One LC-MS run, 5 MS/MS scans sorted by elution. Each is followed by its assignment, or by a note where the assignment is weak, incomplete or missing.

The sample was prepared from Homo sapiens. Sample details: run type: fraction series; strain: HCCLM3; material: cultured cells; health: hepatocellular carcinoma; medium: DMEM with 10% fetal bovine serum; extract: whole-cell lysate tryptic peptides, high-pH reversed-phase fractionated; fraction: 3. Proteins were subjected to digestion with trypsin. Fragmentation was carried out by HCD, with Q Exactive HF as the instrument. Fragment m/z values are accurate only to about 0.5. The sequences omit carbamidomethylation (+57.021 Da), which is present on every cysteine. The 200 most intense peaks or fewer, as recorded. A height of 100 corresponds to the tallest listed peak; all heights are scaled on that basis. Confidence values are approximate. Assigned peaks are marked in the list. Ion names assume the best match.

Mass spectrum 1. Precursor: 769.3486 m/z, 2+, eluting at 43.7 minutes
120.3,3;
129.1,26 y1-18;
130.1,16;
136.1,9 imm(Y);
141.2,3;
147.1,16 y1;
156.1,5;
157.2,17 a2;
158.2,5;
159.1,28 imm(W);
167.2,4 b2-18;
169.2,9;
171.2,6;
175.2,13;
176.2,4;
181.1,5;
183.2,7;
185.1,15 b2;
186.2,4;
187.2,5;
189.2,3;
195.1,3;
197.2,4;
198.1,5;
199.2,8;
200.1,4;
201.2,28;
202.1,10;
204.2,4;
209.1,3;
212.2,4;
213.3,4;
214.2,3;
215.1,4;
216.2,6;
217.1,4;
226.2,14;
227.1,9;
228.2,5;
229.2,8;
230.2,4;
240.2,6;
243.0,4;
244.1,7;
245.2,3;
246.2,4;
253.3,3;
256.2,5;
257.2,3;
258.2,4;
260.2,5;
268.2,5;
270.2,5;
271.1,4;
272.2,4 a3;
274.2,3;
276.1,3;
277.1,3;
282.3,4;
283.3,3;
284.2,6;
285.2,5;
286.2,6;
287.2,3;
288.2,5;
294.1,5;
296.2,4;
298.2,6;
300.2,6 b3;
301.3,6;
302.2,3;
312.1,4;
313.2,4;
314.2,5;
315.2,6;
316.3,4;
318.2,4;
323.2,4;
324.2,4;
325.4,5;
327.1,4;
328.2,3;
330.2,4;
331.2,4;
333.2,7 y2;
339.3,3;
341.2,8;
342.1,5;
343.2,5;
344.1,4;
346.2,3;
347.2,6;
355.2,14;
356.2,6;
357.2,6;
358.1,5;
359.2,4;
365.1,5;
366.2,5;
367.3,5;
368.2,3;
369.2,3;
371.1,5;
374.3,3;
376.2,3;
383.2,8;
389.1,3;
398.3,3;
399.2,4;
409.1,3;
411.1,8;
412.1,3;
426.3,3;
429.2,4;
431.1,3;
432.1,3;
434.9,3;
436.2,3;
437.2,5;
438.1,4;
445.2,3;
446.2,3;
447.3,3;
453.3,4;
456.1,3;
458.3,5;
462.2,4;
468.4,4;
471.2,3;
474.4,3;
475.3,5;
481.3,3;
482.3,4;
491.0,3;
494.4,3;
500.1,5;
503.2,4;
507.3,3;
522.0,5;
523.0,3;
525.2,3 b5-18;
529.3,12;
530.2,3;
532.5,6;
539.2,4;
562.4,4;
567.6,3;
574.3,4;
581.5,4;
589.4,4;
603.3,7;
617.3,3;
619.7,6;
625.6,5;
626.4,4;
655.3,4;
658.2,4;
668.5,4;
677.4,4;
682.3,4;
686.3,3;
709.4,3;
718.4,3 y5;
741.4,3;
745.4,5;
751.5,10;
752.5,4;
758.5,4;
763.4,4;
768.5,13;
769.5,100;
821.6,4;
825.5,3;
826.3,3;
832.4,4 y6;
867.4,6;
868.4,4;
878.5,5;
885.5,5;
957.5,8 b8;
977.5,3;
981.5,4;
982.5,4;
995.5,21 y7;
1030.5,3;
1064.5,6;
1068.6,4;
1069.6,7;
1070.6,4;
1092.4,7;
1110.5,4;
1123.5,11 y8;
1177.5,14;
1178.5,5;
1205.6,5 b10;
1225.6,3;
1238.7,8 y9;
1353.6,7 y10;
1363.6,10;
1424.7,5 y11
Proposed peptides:
  IADDKYNDTFWK with a sodium ion in place of a proton (+21.982 Da); the site is not settled (prob. 90%)

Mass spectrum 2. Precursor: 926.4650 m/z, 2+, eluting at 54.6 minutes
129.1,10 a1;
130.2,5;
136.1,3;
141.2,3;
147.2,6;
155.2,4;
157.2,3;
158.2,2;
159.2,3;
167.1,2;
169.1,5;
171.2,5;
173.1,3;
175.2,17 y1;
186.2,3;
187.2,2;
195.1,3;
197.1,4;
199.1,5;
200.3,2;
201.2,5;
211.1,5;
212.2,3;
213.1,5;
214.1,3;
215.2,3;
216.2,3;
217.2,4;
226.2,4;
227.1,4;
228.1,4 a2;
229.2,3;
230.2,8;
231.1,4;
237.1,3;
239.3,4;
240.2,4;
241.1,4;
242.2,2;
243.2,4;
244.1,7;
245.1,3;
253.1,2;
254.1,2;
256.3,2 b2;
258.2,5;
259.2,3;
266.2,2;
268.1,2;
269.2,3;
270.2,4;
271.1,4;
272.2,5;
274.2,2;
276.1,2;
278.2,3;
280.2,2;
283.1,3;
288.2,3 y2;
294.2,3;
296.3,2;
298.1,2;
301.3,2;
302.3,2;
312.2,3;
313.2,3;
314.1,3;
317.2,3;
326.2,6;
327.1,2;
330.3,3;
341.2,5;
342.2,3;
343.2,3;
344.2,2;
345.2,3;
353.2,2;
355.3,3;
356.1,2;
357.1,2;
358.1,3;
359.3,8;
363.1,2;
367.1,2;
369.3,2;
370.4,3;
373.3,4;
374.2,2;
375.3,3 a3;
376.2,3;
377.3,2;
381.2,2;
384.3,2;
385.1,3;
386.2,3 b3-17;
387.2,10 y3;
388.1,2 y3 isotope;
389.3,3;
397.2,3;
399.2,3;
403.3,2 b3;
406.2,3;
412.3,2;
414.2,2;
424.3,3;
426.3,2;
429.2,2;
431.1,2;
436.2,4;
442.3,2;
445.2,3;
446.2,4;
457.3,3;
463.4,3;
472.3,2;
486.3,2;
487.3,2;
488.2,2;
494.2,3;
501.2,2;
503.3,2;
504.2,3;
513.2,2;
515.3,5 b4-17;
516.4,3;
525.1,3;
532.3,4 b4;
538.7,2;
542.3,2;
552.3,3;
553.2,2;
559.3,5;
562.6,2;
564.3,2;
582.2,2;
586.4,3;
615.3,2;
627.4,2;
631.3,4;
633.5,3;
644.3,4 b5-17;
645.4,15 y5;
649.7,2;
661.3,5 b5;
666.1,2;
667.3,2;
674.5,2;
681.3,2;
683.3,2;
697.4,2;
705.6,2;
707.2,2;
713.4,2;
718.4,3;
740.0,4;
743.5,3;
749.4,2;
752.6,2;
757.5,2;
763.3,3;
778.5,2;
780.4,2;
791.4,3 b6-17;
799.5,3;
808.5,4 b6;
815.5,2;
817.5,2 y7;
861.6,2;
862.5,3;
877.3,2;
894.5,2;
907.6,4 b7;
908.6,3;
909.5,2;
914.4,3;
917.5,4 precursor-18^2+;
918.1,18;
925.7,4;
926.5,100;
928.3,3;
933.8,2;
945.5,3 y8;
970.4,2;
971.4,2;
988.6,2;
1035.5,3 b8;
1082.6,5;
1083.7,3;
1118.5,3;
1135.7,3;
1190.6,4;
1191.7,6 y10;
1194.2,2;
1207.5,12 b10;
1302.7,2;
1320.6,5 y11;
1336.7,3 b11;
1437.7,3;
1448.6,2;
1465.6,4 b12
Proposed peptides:
  RVFEEFVQGDEEVLR (prob. 99%)
Mods: none
Calculated mass: 1850.9163 Da
Share of listed intensity explained: 18%

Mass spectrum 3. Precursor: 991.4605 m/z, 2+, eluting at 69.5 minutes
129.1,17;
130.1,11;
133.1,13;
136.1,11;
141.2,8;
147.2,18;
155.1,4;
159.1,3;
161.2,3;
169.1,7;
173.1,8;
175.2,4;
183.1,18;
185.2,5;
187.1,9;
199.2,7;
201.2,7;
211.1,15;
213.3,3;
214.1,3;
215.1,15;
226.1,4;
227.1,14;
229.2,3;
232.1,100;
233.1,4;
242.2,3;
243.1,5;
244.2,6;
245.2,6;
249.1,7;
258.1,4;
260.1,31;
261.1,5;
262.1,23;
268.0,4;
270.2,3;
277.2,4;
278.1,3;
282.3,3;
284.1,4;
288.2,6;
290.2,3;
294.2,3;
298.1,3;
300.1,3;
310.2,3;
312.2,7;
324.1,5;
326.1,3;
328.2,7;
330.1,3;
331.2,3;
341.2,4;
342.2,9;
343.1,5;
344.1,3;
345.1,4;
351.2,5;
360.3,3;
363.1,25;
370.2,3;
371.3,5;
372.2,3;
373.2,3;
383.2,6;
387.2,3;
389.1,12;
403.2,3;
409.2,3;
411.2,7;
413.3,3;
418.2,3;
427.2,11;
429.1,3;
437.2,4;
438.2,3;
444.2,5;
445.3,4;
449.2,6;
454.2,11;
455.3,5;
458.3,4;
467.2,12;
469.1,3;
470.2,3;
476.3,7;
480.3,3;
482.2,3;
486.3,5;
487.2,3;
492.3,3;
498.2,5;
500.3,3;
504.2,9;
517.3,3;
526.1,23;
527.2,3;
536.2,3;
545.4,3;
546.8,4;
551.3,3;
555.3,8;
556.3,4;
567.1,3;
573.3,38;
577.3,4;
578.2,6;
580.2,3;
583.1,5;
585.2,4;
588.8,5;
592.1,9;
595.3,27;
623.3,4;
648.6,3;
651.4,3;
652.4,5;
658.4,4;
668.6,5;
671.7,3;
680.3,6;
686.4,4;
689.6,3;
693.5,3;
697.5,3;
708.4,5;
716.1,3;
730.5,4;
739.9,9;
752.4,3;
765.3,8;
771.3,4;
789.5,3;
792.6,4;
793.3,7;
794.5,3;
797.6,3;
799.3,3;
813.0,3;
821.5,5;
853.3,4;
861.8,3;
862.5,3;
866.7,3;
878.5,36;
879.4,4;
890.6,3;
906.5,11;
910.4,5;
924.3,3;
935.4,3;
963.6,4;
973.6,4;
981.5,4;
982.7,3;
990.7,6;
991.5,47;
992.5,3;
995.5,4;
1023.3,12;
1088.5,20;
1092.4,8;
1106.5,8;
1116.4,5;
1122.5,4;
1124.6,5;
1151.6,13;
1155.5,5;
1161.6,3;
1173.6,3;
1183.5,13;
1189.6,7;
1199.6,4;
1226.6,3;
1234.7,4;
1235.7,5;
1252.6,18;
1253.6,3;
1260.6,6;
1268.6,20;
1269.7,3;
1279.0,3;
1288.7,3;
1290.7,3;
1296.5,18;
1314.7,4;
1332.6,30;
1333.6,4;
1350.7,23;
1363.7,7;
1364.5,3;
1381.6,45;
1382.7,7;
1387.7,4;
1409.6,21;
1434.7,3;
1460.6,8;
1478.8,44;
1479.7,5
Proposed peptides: no reliable match

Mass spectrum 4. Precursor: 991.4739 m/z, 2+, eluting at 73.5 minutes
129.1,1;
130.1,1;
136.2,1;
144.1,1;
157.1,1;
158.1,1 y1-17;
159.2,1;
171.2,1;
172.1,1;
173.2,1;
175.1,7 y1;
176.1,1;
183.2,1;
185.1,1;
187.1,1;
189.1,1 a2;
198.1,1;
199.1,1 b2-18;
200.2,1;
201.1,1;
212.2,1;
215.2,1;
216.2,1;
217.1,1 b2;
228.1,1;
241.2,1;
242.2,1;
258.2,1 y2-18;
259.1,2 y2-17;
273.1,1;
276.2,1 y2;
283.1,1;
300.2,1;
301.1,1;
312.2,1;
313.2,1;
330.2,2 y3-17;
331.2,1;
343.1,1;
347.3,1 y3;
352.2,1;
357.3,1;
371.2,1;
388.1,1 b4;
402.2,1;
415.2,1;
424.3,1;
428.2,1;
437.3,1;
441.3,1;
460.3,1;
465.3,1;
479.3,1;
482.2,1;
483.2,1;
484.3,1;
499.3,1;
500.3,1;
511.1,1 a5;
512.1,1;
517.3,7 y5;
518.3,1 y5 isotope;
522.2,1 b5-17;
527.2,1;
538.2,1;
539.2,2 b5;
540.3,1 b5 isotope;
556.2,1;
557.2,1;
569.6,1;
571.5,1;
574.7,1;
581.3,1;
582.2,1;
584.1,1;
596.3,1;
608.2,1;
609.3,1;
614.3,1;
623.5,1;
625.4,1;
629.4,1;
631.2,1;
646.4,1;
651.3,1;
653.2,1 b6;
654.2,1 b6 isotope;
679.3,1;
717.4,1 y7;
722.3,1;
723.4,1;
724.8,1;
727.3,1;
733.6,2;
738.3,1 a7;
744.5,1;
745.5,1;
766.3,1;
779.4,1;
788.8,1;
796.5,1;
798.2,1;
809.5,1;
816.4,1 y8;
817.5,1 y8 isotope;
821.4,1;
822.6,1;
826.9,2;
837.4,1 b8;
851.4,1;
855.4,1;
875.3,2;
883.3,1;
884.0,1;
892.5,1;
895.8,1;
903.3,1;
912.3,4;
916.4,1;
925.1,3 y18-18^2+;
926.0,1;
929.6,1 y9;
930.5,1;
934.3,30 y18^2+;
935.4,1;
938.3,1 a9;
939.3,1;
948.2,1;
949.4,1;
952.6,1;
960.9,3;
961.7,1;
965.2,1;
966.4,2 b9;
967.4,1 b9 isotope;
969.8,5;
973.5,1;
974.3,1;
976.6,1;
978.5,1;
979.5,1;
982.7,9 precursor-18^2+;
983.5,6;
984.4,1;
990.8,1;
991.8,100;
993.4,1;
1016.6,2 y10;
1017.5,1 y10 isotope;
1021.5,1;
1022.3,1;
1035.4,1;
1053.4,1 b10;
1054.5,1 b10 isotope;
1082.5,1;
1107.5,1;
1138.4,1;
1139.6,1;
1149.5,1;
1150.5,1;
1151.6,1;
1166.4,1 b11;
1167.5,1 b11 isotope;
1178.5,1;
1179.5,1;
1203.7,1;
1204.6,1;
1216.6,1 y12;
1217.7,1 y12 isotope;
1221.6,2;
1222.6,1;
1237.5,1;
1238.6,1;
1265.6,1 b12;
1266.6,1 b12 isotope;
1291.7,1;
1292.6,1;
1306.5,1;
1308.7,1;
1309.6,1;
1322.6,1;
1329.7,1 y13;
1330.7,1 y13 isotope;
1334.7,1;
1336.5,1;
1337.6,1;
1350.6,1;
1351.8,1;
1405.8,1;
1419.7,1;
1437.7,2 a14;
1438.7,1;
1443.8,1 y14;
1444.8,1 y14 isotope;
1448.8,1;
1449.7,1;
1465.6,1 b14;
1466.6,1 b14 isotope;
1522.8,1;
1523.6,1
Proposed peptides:
  DTNGENIAESLVAEGLATR with a sodium ion in place of a proton (+21.982 Da) (unlocalised) (prob. 90%)

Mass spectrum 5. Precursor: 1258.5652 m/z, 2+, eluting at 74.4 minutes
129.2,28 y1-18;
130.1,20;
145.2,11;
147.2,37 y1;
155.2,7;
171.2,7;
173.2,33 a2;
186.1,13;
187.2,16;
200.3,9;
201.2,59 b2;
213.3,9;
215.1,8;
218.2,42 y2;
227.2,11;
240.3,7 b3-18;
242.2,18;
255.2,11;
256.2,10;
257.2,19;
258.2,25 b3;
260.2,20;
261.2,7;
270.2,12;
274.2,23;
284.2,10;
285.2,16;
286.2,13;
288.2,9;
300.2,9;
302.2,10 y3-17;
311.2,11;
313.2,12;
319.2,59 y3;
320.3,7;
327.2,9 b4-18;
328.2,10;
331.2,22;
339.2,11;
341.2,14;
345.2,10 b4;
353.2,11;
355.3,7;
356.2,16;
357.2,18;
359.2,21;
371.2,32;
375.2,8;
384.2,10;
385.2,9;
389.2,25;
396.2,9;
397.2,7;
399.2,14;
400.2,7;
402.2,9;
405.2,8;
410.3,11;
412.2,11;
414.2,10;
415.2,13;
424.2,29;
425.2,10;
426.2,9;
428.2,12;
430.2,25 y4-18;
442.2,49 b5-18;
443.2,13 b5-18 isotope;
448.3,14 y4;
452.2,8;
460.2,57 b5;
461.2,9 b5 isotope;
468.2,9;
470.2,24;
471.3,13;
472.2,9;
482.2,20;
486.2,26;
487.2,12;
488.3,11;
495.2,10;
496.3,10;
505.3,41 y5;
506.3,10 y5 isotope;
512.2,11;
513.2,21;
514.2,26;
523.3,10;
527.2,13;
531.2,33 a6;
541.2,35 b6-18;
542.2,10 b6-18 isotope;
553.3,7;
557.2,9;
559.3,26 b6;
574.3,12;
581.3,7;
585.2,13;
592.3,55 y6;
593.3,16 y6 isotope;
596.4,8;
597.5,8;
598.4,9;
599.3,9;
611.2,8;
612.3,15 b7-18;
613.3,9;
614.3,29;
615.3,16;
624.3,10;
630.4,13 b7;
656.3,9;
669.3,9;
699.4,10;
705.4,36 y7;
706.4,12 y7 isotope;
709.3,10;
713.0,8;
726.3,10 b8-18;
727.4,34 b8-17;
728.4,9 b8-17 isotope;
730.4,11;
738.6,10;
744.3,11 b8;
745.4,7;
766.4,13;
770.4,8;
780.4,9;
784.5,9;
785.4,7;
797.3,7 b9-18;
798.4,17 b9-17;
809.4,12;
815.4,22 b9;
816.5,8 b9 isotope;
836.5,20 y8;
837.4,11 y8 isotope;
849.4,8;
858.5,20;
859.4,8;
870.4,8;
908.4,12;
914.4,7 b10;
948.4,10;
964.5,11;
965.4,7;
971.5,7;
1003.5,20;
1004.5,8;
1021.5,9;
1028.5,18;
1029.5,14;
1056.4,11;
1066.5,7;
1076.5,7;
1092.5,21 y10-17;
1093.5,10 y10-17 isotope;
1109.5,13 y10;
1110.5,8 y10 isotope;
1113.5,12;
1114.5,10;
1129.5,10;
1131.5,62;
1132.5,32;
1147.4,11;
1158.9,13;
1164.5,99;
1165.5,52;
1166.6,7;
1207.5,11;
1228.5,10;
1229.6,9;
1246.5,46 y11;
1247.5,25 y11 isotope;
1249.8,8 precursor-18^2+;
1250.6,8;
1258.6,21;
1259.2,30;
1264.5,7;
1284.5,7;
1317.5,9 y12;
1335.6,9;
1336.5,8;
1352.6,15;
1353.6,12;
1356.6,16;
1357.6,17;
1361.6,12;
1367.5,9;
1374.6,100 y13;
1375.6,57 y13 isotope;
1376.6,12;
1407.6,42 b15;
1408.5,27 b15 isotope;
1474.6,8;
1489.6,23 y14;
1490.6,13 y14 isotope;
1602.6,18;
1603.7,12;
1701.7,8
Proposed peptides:
  AEGSDVANAVLDGADCIMLSGETAK, carrying a sodium ion in place of a proton (+21.982 Da) at an undetermined site (prob. 90%)